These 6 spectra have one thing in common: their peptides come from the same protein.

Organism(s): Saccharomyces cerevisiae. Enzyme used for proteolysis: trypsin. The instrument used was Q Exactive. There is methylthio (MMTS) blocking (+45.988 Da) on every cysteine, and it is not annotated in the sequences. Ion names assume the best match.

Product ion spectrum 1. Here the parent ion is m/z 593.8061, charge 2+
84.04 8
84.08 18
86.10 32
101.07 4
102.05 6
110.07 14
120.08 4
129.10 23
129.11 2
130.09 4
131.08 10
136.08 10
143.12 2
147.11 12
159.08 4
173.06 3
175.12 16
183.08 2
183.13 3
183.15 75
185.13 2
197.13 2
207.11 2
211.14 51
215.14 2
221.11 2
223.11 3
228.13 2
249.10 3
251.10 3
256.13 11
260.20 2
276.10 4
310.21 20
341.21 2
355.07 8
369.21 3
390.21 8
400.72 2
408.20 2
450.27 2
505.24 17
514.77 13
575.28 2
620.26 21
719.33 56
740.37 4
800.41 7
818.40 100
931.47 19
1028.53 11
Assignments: {"175.12": "y(1) +R", "390.21": "y(3) +NT", "505.24": "y(4) +D", "620.26": "y(5) +D", "719.33": "y(6) +V", "818.40": "y(7) +V", "931.47": "y(8) +I", "1028.53": "y(9) +P", "514.77": "y(9)++", "159.08": "b(2) +SA", "256.13": "b(3) +P", "369.21": "b(4) +I", "450.27": "b(5)-H2O", "131.08": "a(2)", "228.13": "a(3)", "341.21": "a(4)", "183.15": "int. PI-CO", "211.14": "int. PI", "310.21": "int. PIV", "86.10": "immonium L/I"}
Shortlist: {"SAPIVVDDNTR": 0.99}

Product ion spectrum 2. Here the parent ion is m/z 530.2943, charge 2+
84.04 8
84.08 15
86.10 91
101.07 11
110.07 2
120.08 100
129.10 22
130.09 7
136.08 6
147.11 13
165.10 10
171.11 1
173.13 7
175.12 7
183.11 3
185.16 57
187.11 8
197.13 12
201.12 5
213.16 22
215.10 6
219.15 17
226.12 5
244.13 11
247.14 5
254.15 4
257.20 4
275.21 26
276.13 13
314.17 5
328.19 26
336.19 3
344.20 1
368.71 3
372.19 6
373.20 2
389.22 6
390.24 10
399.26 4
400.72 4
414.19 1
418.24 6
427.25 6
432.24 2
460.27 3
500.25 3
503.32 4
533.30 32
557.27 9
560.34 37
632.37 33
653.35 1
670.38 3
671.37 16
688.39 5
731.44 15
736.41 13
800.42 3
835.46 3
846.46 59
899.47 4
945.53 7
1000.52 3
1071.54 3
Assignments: {"147.11": "y(1) +K", "275.21": "y(2) +K", "390.24": "y(3) +D", "503.32": "y(4) +I", "560.34": "y(5) +G", "688.39": "y(6) +Q", "835.46": "y(7) +F", "418.24": "y(7)++", "372.19": "b(3) +[Gln->pyro-Glu]-QLF", "500.25": "b(4) +Q", "557.27": "b(5) +G", "129.10": "y(1)-H2O", "130.09": "y(1)-NH3", "257.20": "y(2)-H2O", "373.20": "y(3)-NH3", "670.38": "y(6)-H2O", "671.37": "y(6)-NH3", "336.19": "y(6)-NH3++", "84.04": "a(1)", "197.13": "a(2)", "344.20": "a(3)", "171.11": "int. GI", "244.13": "int. DK", "276.13": "int. FQ", "389.22": "int. LFQ", "414.19": "int. QGID", "84.08": "immonium K-NH3", "86.10": "immonium L/I", "101.07": "immonium Q", "120.08": "immonium F"}
Shortlist: {"[Gln->pyro-Glu]-QLFQGIDKK": 0.99}

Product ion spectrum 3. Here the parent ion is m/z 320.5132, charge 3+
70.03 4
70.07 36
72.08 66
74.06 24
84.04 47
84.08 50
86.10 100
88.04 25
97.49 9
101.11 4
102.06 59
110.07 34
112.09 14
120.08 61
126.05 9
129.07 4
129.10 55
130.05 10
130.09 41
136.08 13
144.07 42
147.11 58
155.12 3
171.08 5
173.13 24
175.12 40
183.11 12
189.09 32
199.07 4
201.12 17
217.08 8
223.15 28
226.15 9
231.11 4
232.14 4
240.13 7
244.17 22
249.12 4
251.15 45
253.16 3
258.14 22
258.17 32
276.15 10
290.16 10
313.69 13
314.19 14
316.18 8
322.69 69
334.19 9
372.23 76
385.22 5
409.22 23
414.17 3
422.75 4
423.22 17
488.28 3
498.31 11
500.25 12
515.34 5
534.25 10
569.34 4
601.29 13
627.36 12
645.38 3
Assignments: {"175.12": "y(1) +R", "515.34": "y(4) +ALR", "258.17": "y(4)++", "322.69": "y(5)++ +E", "372.23": "y(6)++ +V", "422.75": "y(7)++ +T", "217.08": "b(2) +DT", "314.19": "y(2)-NH3", "498.31": "y(4)-NH3", "627.36": "y(5)-NH3", "313.69": "y(5)-H2O++", "199.07": "b(2)-H2O", "88.04": "a(1)", "189.09": "a(2)", "72.08": "immonium V", "74.06": "immonium T", "84.04": "immonium E-H2O", "86.10": "immonium L/I", "102.06": "immonium E", "112.09": "immonium R-NH3"}
Shortlist: {"DTVEALRR": 0.98}

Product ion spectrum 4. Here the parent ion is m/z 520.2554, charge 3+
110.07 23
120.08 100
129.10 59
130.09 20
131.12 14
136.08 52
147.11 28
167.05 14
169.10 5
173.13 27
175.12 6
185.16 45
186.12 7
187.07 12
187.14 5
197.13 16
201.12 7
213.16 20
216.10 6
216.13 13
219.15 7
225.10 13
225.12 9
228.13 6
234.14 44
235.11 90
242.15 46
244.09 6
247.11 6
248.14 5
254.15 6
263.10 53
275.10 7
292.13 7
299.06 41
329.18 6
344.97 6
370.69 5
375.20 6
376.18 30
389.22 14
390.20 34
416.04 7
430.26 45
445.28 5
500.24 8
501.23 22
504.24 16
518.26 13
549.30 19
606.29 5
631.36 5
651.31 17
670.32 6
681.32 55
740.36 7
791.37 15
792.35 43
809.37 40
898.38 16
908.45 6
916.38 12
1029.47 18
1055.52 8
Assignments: {"147.11": "y(1) +K", "390.20": "y(3) +NE", "518.26": "y(4) +Q", "681.32": "y(5) +Y", "809.37": "y(6) +Q", "908.45": "y(7) +V", "1055.52": "y(8) +F", "263.10": "b(2) +DF", "376.18": "b(3) +L", "504.24": "b(4) +Q", "651.31": "b(5) +F", "129.10": "y(1)-H2O", "130.09": "y(1)-NH3", "500.24": "y(4)-H2O", "501.23": "y(4)-NH3", "791.37": "y(6)-H2O", "792.35": "y(6)-NH3", "235.11": "a(2)", "216.10": "int. NE-CO", "228.13": "int. VQ", "242.15": "int. LQ", "244.09": "int. NE", "292.13": "int. QY", "375.20": "int. QFV", "389.22": "int. FLQ", "120.08": "immonium F", "136.08": "immonium Y"}
Shortlist: {"DFLQFVQYQNEK": 0.99}

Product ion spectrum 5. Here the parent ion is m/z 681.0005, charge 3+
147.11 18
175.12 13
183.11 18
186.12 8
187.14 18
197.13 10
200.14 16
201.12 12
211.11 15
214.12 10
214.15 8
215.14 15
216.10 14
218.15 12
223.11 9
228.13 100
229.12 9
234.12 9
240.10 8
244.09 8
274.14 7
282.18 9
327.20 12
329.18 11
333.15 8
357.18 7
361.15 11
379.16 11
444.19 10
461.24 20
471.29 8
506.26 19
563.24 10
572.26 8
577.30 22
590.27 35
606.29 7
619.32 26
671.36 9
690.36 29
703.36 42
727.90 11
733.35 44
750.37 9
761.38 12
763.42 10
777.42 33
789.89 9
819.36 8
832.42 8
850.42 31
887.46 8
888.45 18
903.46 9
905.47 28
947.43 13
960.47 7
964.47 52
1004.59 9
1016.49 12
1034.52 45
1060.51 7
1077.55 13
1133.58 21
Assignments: {"147.11": "y(1) +K", "218.15": "y(2) +A", "461.24": "y(4) +NE", "590.27": "y(5) +E", "703.36": "y(6) +L", "850.42": "y(7) +F", "964.47": "y(8) +N", "1077.55": "y(9) +I", "379.16": "b(3) +YSQ", "606.29": "b(5) +LN", "200.14": "y(2)-H2O", "201.12": "y(2)-NH3", "329.18": "y(3)-H2O", "572.26": "y(5)-H2O", "832.42": "y(7)-H2O", "361.15": "b(3)-H2O", "223.11": "a(2)", "357.18": "int. LEN"}
Shortlist: {"YSQLNTEQINFLENEAK": 0.99}

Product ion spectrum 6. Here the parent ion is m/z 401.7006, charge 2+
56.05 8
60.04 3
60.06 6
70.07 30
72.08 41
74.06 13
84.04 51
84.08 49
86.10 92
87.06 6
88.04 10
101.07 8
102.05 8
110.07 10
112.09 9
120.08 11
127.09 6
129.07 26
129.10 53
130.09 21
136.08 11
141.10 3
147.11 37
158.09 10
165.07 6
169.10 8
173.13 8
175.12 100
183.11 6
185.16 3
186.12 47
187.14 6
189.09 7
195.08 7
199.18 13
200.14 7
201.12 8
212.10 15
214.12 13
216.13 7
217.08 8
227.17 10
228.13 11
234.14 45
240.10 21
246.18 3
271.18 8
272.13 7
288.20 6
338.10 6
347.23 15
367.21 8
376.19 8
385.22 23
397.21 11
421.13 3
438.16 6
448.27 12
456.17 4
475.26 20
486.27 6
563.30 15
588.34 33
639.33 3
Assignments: {"147.11": "y(1) +K", "234.14": "y(2) +S", "347.23": "y(3) +L", "448.27": "y(4) +T", "563.30": "y(5) +D", "240.10": "b(2) +[Gln->pyro-Glu]-QQ", "456.17": "b(4) +DT", "129.10": "y(1)-H2O", "130.09": "y(1)-NH3", "216.13": "y(2)-H2O", "338.10": "b(3)-NH3", "438.16": "b(4)-H2O", "84.04": "a(1)", "212.10": "a(2)", "60.04": "immonium S", "74.06": "immonium T", "84.08": "immonium K-NH3", "86.10": "immonium L/I", "88.04": "immonium D", "101.07": "immonium Q"}
Shortlist: {"[Gln->pyro-Glu]-QQDTLSK": 0.99}

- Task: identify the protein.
  Uncharacterized protein YMR160W (YMR160W, Q03823).

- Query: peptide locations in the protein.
  SAPIVVDDNTR (100-110), YSQLNTEQINFLENEAK (111-127), QLFQGIDKK (422-430), QQDTLSK (431-437), DFLQFVQYQNEK (646-657), DTVEALRR (765-772).

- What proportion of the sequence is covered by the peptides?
  64 of the 816 residues, or 8%.